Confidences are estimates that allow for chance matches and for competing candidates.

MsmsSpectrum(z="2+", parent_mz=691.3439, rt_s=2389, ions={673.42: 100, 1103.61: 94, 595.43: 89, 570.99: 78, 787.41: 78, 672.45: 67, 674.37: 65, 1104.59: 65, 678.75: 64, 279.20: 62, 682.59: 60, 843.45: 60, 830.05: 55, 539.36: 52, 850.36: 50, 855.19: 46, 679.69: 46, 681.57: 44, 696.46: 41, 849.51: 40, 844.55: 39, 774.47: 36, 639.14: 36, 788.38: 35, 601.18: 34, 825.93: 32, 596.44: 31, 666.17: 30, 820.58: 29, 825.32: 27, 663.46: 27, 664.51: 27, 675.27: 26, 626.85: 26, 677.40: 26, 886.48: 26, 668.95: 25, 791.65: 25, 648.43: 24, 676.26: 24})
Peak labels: 1103.61 = b9; 595.43 = b5; 787.41 = y6; 1104.59 = b9 isotope; 279.20 = y2; 682.59 = prec-18^2; 843.45 = b7; 539.36 = y4; 696.46 = b6; 844.55 = b7 isotope; 788.38 = y6 isotope; 596.44 = b5 isotope; 886.48 = y7
Putative peptide: GKYFVTFPYPY
Confidence: very high
Monoisotopic mass: 1380.6754 Da; Precursor mass error: -1.6 ppm; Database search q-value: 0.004; Precursor neutral mass: 1380.673 Da; Termini: one end was not made by the enzyme; Order not shown by the fragments: G1-F4, P8-Y9, P10-Y11

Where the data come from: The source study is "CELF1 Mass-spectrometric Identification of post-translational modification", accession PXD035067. Organism of origin: Homo sapiens. The study asks how phosphorylation controls the stability of the RNA-binding protein CELF1 during epithelial-to-mesenchymal transition of breast epithelial cells. GFP-tagged CELF1 was expressed in MCF-10A cells treated with TGF-beta and the proteasome inhibitor MG-132, pulled down with GFP-trap, gel-purified and digested separately with trypsin or chymotrypsin to map post-translational modification sites. Protein cleavage by trypsin. Setup: Orbitrap Fusion Lumos, CID. MS2 resolution: low (0.5 m/z tolerance).